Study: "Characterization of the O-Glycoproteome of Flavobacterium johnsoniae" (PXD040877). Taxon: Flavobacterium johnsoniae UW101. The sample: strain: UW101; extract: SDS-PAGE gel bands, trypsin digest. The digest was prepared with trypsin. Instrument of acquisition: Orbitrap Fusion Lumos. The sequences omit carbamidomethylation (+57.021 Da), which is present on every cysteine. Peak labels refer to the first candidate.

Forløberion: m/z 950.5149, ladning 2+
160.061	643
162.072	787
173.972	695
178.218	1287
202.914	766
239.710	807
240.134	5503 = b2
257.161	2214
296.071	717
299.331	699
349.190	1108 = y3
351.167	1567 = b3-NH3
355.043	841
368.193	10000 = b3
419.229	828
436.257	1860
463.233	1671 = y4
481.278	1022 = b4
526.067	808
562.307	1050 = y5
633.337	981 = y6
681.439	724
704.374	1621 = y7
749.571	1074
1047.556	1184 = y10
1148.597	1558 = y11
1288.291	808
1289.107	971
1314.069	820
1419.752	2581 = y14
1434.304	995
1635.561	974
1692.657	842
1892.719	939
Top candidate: [+26.0157]-VNQIGTLTETIAAVNMAK
Match confidence: highly likely, 85%
Lower-ranked matches: none
Modified residues: an acetaldehyde adduct on the N-terminus
Calculated monoisotopic mass: 1899.0135 Da
Error: +0.9 ppm
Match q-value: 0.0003
Protein: Enolase (eno, A5FN12)
Protein's organism: Flavobacterium johnsoniae
Precursor neutral mass: 1899.015 Da